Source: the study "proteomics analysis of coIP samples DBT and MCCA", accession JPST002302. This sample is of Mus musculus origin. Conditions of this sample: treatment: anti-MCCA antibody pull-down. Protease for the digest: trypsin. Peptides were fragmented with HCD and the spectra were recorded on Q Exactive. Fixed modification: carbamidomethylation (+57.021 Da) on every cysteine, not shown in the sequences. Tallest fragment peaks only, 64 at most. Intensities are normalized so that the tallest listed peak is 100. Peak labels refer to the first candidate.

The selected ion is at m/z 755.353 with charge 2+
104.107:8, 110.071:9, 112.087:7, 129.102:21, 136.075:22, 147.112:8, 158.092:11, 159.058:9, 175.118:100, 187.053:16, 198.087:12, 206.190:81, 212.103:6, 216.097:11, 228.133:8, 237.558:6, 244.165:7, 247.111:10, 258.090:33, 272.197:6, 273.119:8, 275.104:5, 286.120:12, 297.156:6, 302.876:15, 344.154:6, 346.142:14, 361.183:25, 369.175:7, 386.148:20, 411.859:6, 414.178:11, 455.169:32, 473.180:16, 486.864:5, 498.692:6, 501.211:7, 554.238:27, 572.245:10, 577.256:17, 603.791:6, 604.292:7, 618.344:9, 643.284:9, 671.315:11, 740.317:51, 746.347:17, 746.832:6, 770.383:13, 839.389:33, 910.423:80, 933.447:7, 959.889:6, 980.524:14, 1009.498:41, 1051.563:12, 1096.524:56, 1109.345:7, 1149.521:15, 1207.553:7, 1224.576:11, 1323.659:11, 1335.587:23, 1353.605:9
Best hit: unidentified
Precursor neutral mass: 1508.691 Da